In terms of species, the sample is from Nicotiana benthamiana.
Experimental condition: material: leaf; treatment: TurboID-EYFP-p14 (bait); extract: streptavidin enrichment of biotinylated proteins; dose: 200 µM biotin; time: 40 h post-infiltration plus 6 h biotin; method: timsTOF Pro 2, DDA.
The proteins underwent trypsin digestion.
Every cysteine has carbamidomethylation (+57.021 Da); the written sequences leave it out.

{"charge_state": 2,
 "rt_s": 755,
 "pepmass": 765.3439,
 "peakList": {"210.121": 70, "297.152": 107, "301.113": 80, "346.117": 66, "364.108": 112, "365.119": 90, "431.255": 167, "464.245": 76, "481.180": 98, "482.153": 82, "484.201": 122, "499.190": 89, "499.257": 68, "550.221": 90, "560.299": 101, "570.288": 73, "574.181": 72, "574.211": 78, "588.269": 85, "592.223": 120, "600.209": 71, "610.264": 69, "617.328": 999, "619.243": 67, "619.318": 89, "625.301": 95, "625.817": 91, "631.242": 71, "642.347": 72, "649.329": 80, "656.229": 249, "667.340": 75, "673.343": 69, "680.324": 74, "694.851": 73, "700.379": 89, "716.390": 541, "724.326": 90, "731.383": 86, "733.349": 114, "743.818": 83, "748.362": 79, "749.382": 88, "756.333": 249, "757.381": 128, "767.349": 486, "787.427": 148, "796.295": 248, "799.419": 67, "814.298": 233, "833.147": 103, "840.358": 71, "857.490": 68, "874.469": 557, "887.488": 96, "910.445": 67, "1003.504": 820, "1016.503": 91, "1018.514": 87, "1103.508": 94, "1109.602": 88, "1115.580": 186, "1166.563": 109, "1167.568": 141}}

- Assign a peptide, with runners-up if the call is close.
  M(ox)DTYESAVGEANVK
ID confidence: 99%
Also possible: none

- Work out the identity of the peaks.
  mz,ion
431.255,y4
560.299,y5
592.223,b5-64
617.328,y6
625.301,y12-18^2
656.229,b5
716.390,y7
756.333,prec-18^2
787.427,y8
796.295,b7-18
814.298,b7
874.469,y9
1003.504,y10
1166.563,y11
1167.568,y11 isotope

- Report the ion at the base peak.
  Assignment for m/z 617.328: y6, i.e. the last 6 residues (GEANVK), charge 1+.